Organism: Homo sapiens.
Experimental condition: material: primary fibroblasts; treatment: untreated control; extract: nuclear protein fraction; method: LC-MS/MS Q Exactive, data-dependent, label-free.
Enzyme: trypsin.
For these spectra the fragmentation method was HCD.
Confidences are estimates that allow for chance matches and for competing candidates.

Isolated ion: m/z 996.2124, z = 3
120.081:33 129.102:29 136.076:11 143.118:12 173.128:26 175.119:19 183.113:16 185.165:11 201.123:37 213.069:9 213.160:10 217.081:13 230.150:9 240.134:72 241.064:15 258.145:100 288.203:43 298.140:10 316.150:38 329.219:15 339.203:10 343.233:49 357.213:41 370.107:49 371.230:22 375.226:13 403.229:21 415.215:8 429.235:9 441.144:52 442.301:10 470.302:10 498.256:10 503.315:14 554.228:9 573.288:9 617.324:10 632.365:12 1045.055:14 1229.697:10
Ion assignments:
  375.226 y3 +VEK
  503.315 y4 +K
  632.365 y5 +E
  1229.697 y10
  1045.055 y18(2+)
  201.123 b2 +IS
  258.145 b3 +G
  371.230 b4 +L
  470.302 b5 +V
  129.102 y1-H2O
  357.213 y3-H2O
  183.113 b2-H2O
  240.134 b3-H2O
  173.128 a2
  230.150 a3
  343.233 a4
  442.301 a5
  185.165 int LV-CO
  213.160 int LV
  217.081 int TD
  298.140 int VTD-H2O
  316.150 int VTD
  429.235 int LVTD
Possible sequences: {"ISGLVTDVISLTDSVQELENKIEKVEK": "90%"}
Formula: C130H224N32O47
Precursor error: +1.1 ppm
From protein: Inhibitor of nuclear factor kappa-B kinase-interacting protein (IKBIP, Q70UQ0)
Protein positions: 182-208
Protein's organism: Homo sapiens
Neutral mass: 2985.615 Da